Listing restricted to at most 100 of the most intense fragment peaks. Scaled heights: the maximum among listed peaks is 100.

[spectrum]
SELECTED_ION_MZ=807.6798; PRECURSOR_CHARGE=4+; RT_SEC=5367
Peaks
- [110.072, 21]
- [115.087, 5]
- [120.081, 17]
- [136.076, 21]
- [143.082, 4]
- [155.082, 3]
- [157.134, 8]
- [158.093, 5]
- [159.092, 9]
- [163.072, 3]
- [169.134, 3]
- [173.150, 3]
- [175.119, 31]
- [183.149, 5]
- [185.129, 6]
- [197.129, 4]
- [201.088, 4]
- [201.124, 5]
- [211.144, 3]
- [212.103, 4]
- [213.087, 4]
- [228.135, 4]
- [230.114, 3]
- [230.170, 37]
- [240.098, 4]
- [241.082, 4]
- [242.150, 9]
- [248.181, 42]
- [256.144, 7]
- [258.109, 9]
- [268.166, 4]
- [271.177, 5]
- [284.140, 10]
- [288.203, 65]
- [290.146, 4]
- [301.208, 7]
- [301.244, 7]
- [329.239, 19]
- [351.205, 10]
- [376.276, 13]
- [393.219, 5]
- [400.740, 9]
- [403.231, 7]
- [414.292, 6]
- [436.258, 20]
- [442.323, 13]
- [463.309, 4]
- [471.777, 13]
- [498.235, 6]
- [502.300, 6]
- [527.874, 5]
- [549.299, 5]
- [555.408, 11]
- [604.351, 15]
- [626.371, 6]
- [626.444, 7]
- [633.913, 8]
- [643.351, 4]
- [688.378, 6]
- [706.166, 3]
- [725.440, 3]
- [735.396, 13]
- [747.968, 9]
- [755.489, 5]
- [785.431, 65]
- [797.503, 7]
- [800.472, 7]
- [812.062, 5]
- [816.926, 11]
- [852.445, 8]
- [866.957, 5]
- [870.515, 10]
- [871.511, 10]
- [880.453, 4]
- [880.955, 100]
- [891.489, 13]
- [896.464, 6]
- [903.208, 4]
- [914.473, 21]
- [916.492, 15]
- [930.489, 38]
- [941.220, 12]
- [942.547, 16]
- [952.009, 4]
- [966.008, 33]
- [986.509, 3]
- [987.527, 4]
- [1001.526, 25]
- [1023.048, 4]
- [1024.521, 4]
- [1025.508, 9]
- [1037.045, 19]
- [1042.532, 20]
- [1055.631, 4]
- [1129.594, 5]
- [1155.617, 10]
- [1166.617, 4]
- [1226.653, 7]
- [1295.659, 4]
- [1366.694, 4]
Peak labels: 115.087 (int AA-CO); 136.076 (immonium Y); 143.082 (int AA); 157.134 (int LA-CO); 158.093 (y1-NH3); 159.092 (immonium W); 175.119 (y1); 185.129 (int LA); 201.088 (int AE); 228.135 (int AGV); 230.114 (int QE-CO); 230.170 (whole tag); 240.098 (int QE-H2O); 242.150 (int LQ); 256.144 (int PW-CO); 258.109 (int QE); 271.177 (y2-NH3); 284.140 (int PW); 288.203 (y2); 301.244 (a1); 329.239 (b1); 393.219 (y6²⁺); 403.231 (y3); 442.323 (b2); 498.235 (int PWVD); 502.300 (y4); 555.408 (b3); 626.444 (b4); 643.351 (b10²⁺); 688.378 (y5); 735.396 (b12²⁺); 755.489 (b5); 785.431 (y6); 816.926 (b13²⁺); 852.445 (b14²⁺); 870.515 (b6); 880.955 (b15²⁺); 896.464 (y7-H2O); 914.473 (y7); 930.489 (b16²⁺); 966.008 (b17²⁺); 1001.526 (b18²⁺); 1024.521 (y8-H2O); 1025.508 (y8-NH3); 1037.045 (b19²⁺); 1042.532 (y8); 1129.594 (b9); 1155.617 (y9); 1226.653 (y10)
Rank 1: [+229.1629]-VILAEDSGDRPSYAGVAAALQEPWVDLR (prob. 0.99)
Mods: a TMT 6/10/11-plex tag on the N-terminus; Explained intensity: 65%; Cleavages seen: 24 of 27; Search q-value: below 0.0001; Source protein: Formate-dependent phosphoribosylglycinamide formyltransferase (purT, Q31QP9); Position in protein: 322-349; Species: Synechococcus elongatus; Order not shown by the fragments: S7-D9, P11-S12
Another precursor seems to contribute: [+229.1629]-TTTAPVAALAEQFGVSVSTVSR, 3+, precursor 807.78. Ions: 549.299 (y5); 604.351 (b4); 800.472 (b6); 871.511 (b7); 891.489 (y9); 942.547 (b8); 1055.631 (b9); 1166.617 (y11); 1295.659 (y12); 1366.694 (y13)

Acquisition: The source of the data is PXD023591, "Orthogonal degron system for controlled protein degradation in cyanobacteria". The sample was sourced from Synechococcus elongatus PCC 7942 = FACHB-805. Proteolytic enzyme: trypsin.